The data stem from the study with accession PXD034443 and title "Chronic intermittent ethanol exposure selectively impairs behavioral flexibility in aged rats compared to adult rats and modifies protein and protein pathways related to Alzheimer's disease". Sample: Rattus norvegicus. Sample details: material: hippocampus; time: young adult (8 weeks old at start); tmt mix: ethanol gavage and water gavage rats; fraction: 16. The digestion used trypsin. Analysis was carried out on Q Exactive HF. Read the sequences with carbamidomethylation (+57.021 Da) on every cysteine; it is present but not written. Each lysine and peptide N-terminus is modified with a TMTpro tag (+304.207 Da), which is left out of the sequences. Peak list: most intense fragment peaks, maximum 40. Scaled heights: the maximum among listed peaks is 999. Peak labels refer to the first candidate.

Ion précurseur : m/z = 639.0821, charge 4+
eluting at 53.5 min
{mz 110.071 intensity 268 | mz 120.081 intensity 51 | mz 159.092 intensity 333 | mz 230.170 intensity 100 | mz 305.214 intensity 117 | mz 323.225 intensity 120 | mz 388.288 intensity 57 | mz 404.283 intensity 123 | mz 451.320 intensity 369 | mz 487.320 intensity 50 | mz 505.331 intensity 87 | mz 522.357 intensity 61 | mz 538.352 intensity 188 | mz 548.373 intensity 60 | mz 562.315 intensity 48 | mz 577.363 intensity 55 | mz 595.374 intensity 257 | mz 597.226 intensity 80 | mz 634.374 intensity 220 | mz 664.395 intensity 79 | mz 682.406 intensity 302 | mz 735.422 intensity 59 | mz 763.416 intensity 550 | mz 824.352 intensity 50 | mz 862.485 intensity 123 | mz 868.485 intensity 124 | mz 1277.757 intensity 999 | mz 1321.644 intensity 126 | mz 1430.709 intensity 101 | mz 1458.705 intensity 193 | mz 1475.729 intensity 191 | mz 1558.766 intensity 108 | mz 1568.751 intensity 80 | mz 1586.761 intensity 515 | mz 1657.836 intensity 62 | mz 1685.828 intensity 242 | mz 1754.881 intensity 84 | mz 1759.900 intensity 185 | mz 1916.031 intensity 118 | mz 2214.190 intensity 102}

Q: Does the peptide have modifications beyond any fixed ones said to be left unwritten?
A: No, there is none to report.

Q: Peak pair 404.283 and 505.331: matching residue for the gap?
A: The spacing comes out at 101.048. That corresponds to threonine (T), residue mass 101.048.

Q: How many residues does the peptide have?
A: Its length is 17 residues.

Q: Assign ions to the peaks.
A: y1 +K 451.320 | y2 +S 538.352 | y3 +G 595.374 | y4 +S 682.406 | y5 +W 868.485 | b1 +V 404.283 | b2 +T 505.331 | b3 +E 634.374 | b4 +E 763.416 | b5 +V 862.485 | b9 1321.644 | b10 +H 1458.705 | b11 +Q 1586.761 | b12 +V 1685.828 | y3-18 577.363 | y4-18 664.395 | b2-18 487.320 | b11-18 1568.751 | a4 735.422 | a10 1430.709 | a11 1558.766 | a12 1657.836 | immonium H 110.071 | immonium W 159.092 | whole tag 305.214

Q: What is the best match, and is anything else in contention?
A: VTEEVQDTDHQVWSGSK (confidence 0.99)